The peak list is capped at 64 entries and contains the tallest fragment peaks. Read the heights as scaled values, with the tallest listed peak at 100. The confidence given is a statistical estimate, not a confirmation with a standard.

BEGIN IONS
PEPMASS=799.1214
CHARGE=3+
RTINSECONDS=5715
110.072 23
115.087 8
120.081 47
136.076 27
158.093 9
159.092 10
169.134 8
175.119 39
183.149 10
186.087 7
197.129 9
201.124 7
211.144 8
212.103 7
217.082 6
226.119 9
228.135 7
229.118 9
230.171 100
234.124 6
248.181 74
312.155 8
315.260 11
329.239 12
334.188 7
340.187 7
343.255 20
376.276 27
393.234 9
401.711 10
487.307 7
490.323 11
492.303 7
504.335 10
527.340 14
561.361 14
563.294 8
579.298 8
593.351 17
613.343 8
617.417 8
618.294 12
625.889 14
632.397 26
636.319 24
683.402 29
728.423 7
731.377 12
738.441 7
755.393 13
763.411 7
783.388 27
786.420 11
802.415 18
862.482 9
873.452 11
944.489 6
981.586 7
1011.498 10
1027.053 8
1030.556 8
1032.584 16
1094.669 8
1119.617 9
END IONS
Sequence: [TMT6plex]-LFAAPWDDRLAALLGPVGQR, 99%
Theoretical neutral mass: 2394.3375 Da | Precursor error: +2.0 ppm | Residues the ladder does not order: P5-D7, A11-L14, G15-Q19
Assignments: imm F 120.08; y1-NH3 158.09; imm W 159.09; y1 175.12; intact tag 230.17; a1 315.26; b1 343.26; b2 490.32; b3 561.36; y6 613.34; y12(2+) 625.89; b4 632.40; y13(2+) 683.40; y10 981.59; y19(2+) 1027.05; b7 1030.56; y11 1094.67

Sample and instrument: Derived from Synechococcus elongatus PCC 7942 = FACHB-805. The sample: strain: PCC 7942; method: TMT labelling, nanoLC-MS/MS Q Exactive HF-X, HCD DDA; mixed conditions: uninduced, 2 h induced, 4 h induced degron system (3 replicates each). enzyme=trypsin.